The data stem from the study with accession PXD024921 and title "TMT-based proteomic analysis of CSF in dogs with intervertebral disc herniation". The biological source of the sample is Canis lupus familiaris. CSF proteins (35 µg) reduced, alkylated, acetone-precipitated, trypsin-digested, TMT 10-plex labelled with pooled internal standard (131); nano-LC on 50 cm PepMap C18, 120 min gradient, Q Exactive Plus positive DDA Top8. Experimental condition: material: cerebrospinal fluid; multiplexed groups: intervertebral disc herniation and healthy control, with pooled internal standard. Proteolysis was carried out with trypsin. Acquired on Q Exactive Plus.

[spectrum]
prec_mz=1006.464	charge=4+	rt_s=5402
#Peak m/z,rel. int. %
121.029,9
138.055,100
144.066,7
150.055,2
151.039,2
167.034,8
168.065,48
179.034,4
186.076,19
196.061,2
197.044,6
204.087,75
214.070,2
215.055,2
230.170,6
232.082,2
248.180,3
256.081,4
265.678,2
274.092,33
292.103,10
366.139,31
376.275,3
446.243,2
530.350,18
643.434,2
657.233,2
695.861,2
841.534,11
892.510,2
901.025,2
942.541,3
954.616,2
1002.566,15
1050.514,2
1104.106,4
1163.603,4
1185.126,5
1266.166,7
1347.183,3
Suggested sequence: [+229.1629]-TDNSTVIPTLPGK[+229.1629] plus an N-glycan near 2222 Da; its composition is open (prob. 0.90)
Observed mass: 4021.827 Da
Fragment assignments: 138.055 HexNAc fragment; 144.066 HexNAc fragment; 168.065 HexNAc-2H2O; 186.076 HexNAc-H2O; 204.087 HexNAc; 230.170 tag ion; 265.678 y3²⁺; 274.092 NeuAc-H2O; 292.103 NeuAc; 366.139 HexHexNAc; 376.275 y1; 446.243 b2; 530.350 y3; 643.434 y4; 657.233 HexHexNAcNeuAc; 841.534 y6; 901.025 Y0²⁺; 954.616 y7; 1002.566 Y1²⁺; 1104.106 Y2²⁺; 1185.126 Y3²⁺; 1266.166 Y4²⁺; 1347.183 Y5²⁺